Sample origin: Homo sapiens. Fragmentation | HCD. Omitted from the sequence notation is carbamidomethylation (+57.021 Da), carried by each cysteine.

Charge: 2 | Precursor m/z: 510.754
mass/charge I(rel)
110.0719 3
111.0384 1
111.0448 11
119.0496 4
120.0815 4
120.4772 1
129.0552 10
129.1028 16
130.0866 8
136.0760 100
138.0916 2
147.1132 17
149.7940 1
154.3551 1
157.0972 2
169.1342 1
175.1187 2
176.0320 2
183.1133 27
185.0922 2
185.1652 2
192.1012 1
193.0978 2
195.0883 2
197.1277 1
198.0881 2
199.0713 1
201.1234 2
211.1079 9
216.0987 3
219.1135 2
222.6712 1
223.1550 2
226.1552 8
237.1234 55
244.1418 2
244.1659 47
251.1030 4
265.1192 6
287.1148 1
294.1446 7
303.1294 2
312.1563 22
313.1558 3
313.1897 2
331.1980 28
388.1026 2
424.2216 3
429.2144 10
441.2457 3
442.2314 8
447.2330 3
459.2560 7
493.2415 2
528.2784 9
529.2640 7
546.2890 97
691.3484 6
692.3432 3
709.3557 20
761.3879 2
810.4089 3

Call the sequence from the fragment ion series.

The precursor is at m/z 510.754, its charge is 2+, and its neutral mass is 1019.493 Da.

Reading from the C-terminal end, the y series starts at water plus a proton (19.018):
y1 147.1132: +128.0954 = K
y2 244.1659: +97.0527 = P
y3 331.1980: +87.0321 = S
y4 459.2560: +128.0580 = Q
y5 546.2890: +87.0330 = S
y6 709.3557: +163.0667 = Y
Going from the last y ion to the whole peptide (MH+): 311.15 = a gap of unknown composition

From the N-terminus, the b series, with one proton (1.007) as its origin:
b ion 211.1079: +210.1006 = a gap of unknown composition
b ion 312.1563: +101.0484 = T

These singly charged ions give only part of the sequence: <210.1006>TYSQSPK.

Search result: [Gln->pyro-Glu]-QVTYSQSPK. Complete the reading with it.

The gap of 210.1006 is [Gln->pyro-Glu]-QV, calculated 210.100.
Its calculated mass is 1019.492 Da, and the precursor gives 1019.493.

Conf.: firm
Assigned peaks:
129.1028 → y1-H2O
130.0866 → y1-NH3
136.0760 → imm. Y
147.1132 → y1
157.0972 → internal-SP-CO
183.1133 → a2
185.0922 → internal-SP
193.0978 → b2-H2O
198.0881 → internal-SQ-H2O
201.1234 → internal-VT
211.1079 → b2
216.0987 → internal-SQ
226.1552 → y2-H2O
237.1234 → internal-TY-CO
244.1659 → y2
251.1030 → internal-YS
265.1192 → internal-TY
294.1446 → b3-H2O
303.1294 → internal-SQS
312.1563 → b3
313.1897 → y3-H2O
331.1980 → y3
441.2457 → y4-H2O
442.2314 → y4-NH3
459.2560 → y4
528.2784 → y5-H2O
529.2640 → y5-NH3
546.2890 → y5
691.3484 → y6-H2O
709.3557 → y6